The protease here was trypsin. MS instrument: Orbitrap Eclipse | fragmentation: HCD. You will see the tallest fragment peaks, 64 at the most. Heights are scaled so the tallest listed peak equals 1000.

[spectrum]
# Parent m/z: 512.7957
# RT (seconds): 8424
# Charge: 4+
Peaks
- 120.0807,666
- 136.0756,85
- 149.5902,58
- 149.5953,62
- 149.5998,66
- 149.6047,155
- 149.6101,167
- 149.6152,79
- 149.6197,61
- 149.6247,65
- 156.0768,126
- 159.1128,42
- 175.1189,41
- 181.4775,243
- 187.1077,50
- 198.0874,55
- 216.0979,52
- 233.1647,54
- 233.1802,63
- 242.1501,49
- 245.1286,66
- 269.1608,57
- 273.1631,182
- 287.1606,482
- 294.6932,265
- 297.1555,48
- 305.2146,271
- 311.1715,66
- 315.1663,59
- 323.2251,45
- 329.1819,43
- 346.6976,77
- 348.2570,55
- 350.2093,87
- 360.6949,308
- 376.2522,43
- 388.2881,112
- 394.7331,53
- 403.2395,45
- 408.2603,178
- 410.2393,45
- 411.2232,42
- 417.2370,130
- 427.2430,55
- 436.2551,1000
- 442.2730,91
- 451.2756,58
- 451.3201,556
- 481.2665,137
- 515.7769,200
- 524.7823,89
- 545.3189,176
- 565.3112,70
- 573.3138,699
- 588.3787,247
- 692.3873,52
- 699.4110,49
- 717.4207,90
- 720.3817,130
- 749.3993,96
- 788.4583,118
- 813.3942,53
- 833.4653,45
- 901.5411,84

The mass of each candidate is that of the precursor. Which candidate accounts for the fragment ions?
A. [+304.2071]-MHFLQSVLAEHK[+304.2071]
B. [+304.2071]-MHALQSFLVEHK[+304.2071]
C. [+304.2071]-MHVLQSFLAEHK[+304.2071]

A

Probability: 99%
Assignments:
  120.0807 imm(F)
  159.1128 internal SV-28
  187.1077 internal SV
  198.0874 internal QS-18
  216.0979 internal QS
  242.1501 internal LQ
  287.1606 b2^2
  294.6932 y2^2
  297.1555 internal QSV-18
  305.2146 cleaved tag
  311.1715 internal LQS-18
  315.1663 internal QSV
  329.1819 internal LQS
  350.2093 y3-18^2
  360.6949 b3^2
  394.7331 y4^2
  408.2603 a1
  417.2370 b4^2
  436.2551 b1
  442.2730 y5-18^2
  451.2756 y5^2
  451.3201 y1
  481.2665 b5^2
  515.7769 b6-18^2
  524.7823 b6^2
  545.3189 a2
  565.3112 b7-18^2
  573.3138 b2
  588.3787 y2
  692.3873 a3
  699.4110 y3-18
  717.4207 y3
  720.3817 b3
  788.4583 y4
  833.4653 b4
  901.5411 y5